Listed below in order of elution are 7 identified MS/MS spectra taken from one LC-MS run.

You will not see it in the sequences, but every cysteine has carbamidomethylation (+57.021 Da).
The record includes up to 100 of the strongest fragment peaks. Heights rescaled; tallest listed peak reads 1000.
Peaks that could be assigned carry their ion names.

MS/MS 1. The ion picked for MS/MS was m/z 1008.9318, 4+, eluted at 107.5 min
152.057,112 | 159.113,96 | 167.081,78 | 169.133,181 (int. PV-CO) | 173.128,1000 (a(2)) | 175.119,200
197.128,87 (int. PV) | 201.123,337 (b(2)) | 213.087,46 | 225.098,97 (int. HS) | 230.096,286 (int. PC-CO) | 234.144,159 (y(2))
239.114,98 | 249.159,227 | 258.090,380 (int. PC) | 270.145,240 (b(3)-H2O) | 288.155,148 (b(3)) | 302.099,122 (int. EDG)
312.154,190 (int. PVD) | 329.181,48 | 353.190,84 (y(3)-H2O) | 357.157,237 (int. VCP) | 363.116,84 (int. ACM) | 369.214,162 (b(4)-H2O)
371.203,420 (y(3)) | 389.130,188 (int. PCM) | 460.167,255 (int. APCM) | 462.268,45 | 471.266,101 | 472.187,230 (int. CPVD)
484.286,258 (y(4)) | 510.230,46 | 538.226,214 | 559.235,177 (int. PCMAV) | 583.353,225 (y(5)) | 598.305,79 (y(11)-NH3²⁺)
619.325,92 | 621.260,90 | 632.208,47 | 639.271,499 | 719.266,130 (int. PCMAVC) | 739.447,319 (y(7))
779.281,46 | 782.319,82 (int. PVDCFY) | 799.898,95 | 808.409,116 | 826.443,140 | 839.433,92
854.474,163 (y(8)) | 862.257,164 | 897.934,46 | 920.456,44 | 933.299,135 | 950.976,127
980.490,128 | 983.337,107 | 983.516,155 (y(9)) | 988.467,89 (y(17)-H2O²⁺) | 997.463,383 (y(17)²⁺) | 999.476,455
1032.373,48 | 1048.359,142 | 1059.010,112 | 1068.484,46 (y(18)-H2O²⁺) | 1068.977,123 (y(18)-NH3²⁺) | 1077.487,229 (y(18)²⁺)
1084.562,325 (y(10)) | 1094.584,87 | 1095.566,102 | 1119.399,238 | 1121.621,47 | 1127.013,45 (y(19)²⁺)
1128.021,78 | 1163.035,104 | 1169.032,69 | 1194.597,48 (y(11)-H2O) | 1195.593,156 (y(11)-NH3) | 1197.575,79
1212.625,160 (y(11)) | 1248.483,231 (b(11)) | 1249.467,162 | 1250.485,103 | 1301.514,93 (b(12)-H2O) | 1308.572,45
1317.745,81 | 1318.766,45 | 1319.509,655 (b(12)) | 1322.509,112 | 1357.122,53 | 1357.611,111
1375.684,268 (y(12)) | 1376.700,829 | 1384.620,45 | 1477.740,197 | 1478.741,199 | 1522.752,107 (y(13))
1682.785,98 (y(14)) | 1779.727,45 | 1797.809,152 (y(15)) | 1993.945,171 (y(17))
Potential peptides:
#1 SISVACMHCSDAPCMAVCPVDCFYQTEDGVVLHSK isolated at M+2 (confidence 0.99)

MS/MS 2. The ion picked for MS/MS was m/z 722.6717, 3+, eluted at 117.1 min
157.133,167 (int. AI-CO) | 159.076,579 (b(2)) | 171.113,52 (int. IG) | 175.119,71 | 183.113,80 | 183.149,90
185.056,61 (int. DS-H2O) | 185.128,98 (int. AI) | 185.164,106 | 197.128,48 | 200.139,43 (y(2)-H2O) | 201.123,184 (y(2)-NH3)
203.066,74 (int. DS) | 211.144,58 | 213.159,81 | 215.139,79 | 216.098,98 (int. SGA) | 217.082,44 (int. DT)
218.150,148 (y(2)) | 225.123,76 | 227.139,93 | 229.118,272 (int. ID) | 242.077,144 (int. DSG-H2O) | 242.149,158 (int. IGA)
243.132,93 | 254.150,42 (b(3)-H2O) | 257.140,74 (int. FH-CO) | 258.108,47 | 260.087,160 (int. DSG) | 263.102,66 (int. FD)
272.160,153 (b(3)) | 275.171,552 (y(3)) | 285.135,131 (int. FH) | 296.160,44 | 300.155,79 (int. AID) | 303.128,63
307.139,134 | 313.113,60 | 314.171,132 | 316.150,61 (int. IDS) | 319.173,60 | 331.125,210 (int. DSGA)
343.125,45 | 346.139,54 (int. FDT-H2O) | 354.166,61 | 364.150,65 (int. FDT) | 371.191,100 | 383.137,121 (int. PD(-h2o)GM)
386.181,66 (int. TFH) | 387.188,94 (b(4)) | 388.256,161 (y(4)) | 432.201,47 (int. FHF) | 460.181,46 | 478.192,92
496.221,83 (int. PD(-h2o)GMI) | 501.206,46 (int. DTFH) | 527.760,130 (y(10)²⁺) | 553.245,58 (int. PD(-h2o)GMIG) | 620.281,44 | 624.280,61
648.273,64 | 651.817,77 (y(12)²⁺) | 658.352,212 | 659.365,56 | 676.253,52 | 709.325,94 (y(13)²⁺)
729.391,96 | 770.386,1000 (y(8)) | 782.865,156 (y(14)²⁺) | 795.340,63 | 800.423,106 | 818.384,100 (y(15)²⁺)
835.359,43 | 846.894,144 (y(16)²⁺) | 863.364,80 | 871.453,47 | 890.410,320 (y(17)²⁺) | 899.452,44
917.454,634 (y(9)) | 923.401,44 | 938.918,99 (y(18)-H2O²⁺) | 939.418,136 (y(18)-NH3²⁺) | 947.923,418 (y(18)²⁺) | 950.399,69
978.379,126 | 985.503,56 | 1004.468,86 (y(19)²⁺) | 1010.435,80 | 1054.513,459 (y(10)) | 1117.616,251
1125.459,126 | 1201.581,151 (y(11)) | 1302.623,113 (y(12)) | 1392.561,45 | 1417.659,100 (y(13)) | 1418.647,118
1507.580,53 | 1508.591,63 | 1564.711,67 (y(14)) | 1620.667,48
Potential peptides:
#1 SAIDSGAFDTFHFPD(-h2o)GMIGAK (confidence 0.85)

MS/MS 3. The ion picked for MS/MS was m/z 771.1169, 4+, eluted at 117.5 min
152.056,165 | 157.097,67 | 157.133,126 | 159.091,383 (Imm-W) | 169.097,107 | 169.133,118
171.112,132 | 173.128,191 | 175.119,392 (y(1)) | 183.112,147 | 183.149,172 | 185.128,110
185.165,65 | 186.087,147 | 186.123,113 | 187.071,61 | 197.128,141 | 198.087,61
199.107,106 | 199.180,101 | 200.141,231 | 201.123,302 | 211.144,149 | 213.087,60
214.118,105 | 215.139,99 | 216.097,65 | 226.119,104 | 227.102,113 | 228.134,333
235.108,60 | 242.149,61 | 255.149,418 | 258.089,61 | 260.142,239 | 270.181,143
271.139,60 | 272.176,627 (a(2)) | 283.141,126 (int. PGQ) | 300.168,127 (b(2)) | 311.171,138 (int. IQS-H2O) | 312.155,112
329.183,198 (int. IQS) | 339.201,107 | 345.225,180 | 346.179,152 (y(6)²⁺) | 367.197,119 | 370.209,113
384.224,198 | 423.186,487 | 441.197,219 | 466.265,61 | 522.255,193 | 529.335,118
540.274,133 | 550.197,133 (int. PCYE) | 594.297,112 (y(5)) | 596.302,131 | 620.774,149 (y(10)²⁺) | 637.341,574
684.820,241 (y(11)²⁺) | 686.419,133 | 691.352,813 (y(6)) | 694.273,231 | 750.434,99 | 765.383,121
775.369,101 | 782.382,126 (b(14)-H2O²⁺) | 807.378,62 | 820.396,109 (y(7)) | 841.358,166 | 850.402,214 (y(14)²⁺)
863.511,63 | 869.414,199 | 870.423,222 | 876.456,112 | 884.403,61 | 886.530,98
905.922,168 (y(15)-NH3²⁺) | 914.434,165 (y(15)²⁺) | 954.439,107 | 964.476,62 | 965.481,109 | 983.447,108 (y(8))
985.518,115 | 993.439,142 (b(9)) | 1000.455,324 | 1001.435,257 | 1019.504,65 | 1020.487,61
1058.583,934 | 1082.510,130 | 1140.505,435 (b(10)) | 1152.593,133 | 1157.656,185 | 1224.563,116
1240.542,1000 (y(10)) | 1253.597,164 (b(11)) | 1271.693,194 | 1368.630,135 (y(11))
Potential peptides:
#1 WLPTHADGDFIQSLMKPCYEPGQYAR isolated at M+1 (confidence 0.90)

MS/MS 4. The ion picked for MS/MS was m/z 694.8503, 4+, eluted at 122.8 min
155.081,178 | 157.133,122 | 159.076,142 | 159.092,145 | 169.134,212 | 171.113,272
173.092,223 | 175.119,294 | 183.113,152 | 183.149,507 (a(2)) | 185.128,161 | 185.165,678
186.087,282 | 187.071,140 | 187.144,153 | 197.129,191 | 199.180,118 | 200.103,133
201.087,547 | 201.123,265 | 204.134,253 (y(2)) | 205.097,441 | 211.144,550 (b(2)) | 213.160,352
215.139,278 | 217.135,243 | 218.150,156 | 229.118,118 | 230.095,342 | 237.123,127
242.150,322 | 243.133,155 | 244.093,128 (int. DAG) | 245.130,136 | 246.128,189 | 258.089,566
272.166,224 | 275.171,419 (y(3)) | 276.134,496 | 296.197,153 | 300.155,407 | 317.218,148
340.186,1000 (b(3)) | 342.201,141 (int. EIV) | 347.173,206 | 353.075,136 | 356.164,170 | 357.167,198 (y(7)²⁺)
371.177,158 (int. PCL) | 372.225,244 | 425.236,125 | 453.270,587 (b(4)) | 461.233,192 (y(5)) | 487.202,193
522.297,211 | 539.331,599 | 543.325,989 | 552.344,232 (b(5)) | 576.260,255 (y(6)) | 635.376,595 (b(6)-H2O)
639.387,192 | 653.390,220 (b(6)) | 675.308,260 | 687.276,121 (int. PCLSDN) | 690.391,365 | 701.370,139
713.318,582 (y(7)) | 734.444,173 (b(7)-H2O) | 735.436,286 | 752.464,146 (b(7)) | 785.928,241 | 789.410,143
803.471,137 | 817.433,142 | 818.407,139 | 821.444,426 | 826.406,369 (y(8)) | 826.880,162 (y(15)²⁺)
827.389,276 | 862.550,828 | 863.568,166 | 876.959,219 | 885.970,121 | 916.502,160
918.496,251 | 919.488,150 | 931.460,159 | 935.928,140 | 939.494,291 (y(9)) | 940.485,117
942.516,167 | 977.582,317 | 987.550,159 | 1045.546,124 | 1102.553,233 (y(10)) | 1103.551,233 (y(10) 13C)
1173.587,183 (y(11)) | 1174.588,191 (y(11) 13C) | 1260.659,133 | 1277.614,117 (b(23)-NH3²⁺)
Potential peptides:
#1 PLEIVTVPCLSDNYAYLIHDADAGK isolated at M+2 (confidence 0.99)

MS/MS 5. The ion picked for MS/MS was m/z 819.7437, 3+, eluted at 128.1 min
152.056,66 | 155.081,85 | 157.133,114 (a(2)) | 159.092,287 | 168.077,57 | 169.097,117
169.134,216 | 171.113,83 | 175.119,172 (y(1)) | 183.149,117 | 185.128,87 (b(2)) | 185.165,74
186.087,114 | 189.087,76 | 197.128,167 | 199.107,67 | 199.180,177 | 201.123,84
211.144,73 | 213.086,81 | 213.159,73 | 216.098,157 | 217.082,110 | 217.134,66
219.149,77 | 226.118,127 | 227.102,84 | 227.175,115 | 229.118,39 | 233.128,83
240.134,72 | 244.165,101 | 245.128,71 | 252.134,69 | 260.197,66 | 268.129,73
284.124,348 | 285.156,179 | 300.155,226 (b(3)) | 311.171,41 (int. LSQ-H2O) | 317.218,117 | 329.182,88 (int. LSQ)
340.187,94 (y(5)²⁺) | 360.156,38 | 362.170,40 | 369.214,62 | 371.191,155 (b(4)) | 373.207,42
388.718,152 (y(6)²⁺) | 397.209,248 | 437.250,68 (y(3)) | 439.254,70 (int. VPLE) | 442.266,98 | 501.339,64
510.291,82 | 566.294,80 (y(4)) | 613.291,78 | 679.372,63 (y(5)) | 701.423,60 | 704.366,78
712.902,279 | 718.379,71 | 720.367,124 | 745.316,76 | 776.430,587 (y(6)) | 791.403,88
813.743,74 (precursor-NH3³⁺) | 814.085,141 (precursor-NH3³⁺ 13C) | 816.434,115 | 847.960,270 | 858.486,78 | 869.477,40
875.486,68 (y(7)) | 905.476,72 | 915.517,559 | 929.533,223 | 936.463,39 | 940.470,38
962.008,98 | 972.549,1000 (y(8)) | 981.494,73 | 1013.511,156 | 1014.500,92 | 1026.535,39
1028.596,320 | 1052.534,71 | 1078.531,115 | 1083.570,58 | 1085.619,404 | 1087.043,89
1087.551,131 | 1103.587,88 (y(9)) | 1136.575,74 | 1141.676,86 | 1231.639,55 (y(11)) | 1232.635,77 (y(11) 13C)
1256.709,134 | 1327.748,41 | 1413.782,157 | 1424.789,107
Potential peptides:
#1 ALDALSQSEYFGAMPVPLEVYR isolated at M+1 (confidence 0.99)

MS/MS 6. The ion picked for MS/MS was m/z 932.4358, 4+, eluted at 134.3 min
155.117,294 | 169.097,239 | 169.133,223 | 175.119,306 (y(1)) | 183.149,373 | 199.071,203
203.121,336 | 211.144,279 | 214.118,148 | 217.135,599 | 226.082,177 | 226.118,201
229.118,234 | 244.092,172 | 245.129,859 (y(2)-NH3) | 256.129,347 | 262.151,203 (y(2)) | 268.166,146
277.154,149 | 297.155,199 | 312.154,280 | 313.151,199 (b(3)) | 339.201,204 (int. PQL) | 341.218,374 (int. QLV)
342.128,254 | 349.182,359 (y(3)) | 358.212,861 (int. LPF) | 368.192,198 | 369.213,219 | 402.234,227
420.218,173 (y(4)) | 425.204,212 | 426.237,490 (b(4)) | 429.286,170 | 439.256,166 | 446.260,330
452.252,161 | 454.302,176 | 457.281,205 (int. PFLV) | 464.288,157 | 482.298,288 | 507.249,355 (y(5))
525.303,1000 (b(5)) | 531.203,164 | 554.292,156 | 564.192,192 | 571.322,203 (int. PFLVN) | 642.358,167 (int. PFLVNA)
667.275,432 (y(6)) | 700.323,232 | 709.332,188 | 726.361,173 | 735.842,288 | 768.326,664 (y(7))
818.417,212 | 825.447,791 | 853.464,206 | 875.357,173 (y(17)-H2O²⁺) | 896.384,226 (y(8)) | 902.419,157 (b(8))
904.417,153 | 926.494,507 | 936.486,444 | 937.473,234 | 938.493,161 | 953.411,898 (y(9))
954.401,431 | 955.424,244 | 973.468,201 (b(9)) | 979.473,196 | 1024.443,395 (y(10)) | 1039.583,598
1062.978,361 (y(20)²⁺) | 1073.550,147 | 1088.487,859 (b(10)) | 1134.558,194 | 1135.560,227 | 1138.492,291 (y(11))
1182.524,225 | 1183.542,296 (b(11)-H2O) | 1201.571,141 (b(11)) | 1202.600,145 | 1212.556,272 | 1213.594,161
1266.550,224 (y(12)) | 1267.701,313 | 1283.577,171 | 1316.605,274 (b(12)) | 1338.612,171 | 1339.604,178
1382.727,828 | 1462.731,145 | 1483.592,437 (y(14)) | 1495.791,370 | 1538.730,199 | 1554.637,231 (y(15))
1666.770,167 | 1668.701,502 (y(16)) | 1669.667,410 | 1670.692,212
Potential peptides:
#1 SPQLVFDDADLDTALPFLVNAGCQNAGQTCSASSR isolated at M+1 (confidence 0.99)

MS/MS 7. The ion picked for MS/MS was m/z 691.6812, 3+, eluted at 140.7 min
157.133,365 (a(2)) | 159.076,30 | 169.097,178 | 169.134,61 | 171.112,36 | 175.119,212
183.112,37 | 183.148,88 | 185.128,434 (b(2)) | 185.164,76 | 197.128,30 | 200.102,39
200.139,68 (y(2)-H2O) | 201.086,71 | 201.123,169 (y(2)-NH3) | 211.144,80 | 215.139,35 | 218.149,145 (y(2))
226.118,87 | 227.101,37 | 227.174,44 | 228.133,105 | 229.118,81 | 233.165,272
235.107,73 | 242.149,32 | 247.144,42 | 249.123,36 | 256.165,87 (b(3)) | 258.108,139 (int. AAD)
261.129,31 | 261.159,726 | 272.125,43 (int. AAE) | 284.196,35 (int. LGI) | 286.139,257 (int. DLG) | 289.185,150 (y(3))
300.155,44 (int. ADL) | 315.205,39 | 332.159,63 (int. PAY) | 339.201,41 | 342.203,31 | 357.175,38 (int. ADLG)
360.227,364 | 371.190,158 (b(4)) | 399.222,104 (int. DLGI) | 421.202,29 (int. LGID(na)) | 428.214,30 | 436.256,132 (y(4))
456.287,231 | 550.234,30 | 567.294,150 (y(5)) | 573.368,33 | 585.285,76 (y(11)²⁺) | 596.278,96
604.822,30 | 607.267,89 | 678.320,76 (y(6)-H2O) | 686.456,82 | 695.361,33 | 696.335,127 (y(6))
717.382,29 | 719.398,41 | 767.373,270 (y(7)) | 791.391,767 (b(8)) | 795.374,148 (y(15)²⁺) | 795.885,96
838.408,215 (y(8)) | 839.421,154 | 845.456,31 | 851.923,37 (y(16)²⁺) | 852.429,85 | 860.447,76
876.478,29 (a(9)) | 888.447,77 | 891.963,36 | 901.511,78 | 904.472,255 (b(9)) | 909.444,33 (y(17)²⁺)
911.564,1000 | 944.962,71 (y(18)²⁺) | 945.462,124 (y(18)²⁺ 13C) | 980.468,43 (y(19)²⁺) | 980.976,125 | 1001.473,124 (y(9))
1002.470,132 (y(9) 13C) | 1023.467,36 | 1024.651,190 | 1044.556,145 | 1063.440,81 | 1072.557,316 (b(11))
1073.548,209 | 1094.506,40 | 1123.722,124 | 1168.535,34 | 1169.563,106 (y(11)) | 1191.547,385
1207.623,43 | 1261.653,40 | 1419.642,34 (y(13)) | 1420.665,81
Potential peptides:
#1 LAADLGIDIPAYAAEMFAAK + a sodium ion in place of a proton (+21.982 Da) (site open) (confidence 0.90)

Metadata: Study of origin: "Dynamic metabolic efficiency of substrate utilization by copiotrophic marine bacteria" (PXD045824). The study covers Alteromonas macleodii and Ruegeria pomeroyi DSS-3. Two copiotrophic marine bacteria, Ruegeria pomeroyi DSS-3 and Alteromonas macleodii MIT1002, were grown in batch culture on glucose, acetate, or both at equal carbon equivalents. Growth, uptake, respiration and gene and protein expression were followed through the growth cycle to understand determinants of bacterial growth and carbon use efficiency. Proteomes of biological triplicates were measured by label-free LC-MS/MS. Experimental condition: strain: DSS-3; material: cells; medium: glucose + acetate. The peptides result from digestion with trypsin. The mass spectrometer was Orbitrap Fusion.